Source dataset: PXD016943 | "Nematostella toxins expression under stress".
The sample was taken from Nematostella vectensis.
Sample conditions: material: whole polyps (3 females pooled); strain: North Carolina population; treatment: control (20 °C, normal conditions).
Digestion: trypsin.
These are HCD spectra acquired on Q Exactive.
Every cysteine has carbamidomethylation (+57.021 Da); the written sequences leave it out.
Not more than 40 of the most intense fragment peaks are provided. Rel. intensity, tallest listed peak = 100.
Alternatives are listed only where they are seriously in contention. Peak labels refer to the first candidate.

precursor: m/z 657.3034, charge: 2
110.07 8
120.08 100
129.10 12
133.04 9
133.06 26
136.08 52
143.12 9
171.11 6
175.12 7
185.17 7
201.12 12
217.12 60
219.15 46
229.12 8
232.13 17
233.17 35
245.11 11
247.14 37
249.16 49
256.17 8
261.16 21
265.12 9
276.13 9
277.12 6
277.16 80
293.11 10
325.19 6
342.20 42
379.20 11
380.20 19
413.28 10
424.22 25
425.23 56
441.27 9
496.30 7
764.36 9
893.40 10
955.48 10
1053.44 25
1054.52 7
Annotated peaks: y1 +R (175.12), y6 (764.36), y7 +E (893.40), y8 +C (1053.44), b2 +FL (261.16), a2 (233.17), Imm-F (120.08), Imm-C(cam) (133.04)
ID: FLCEDLTMER
Probability: 70%
Runners-up: none